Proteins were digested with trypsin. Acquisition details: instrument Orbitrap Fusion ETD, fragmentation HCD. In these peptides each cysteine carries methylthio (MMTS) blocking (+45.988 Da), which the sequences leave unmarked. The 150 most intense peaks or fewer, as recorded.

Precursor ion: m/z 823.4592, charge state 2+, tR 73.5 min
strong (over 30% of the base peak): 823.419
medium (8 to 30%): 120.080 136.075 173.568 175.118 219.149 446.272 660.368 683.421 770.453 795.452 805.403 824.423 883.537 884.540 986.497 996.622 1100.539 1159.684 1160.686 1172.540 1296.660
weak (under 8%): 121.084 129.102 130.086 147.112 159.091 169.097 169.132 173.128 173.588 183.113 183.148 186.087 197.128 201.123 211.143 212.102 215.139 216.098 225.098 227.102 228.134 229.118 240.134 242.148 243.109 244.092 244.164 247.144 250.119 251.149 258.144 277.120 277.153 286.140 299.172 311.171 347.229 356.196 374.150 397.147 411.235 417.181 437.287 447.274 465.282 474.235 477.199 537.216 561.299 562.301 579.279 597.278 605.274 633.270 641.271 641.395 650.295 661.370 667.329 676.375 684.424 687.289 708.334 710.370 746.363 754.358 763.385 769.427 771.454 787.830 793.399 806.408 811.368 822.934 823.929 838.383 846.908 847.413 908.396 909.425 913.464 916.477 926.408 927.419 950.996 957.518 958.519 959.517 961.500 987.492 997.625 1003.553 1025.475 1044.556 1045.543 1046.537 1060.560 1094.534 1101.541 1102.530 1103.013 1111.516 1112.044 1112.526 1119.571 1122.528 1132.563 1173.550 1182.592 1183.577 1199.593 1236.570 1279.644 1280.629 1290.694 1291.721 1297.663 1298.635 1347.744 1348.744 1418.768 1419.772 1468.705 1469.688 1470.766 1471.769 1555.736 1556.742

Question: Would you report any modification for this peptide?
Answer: Nope.

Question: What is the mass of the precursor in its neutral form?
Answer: The calculation (m/z − 1.00728) × 2 returns 1644.904 Da.

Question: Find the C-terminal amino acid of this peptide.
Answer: Arginine, R.

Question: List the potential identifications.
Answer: {"INAGMYILSPAVLQR": 0.99}

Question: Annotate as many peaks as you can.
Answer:
mz,ion
883.537,y8
1159.684,y10
770.453,y7
996.622,y9
683.421,y6
136.075,imm. Y
884.540,y8 isotope
1160.686,y10 isotope
175.118,y1
997.625,y9 isotope
771.454,y7 isotope
1347.744,y12
228.134,b2
1418.768,y13
243.109,internal-NAG
684.424,y6 isotope
633.270,b6-NH3
1348.744,y12 isotope
374.150,internal-NAGM
650.295,b6
299.172,b3
1060.560,b10
763.385,b7
1419.772,y13 isotope
746.363,b7-NH3
356.196,b4
Probable second peptide in the scan: FVDGLMIHSGDPVNYYVDTAVR (3+, m/z 823.40): b2 247.144, y4 446.272, y5 561.299, y6 660.368, b8 913.464, y8 986.497, y9 1100.539, b11 1172.540, y11 1296.660, y13 1468.705, y14 1555.736